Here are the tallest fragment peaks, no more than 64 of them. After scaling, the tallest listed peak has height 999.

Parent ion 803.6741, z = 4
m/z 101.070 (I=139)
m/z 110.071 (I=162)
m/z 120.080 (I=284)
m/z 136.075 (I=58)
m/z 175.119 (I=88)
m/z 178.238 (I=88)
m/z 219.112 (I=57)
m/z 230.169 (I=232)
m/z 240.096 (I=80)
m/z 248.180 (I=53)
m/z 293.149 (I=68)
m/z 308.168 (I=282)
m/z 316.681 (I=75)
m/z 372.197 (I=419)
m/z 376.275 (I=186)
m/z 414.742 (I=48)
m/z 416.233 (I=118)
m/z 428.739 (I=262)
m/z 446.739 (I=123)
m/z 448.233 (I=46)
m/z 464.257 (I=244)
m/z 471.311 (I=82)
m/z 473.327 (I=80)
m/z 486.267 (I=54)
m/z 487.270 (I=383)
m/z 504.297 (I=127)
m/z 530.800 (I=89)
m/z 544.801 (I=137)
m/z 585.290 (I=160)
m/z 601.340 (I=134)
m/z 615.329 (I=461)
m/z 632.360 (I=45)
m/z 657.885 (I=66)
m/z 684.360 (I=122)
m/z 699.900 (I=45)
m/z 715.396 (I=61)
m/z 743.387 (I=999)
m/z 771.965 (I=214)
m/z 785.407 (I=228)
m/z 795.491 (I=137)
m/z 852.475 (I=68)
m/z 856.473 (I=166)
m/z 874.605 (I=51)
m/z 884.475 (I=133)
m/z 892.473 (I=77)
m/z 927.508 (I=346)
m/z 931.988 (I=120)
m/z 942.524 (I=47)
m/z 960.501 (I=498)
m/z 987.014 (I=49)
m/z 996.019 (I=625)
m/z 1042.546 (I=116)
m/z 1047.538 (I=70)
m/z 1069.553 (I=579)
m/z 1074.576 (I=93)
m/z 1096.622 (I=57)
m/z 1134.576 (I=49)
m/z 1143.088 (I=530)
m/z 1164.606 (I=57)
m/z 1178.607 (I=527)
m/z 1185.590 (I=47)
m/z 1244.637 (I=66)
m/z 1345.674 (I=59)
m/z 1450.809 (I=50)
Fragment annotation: y1 (175.119); y3 (448.233); y4 (585.290); y4^2+ (293.149); y5 (684.360); y6 (785.407); y7 (884.475); y9 (1042.546); y11 (1244.637); y12 (1345.674); y14^2+ (931.988); y15^2+ (960.501); y16^2+ (996.019); y17^2+ (1069.553); y18^2+ (1143.088); y19^2+ (1178.607); b2 (416.233); b3 (487.270); b4 (615.329); b5 (743.387); b6 (856.473); b7 (927.508); b8 (1074.576); b18^2+ (1164.606); y16-H2O^2+ (987.014); y18-NH3^2+ (1134.576); a5 (715.396); int. AF (219.112); imm. Q (101.070); imm. H (110.071); imm. F (120.080); cleaved tag (230.169)
Likeliest peptide: (+229.16)-DAAQQIAFFAGC(+57.02)K(+229.16)TTTSAVTVHC(+57.02)LR [high]
PTMs: a TMT 6/10/11-plex tag on the N-terminus, carbamidomethylation on C12, a TMT 6/10/11-plex tag on K13 and carbamidomethylation on C23
Monoisotopic mass: 3210.6684 Da
Precursor neutral mass: 3210.667 Da
Order taken from the database: D1-A2, C12-K13, S17-A18, C23-L24

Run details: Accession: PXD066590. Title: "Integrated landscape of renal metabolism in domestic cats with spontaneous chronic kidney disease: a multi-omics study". Organism of origin: Felis catus. The proteins had been digested by trypsin. Acquired on Orbitrap Fusion Lumos.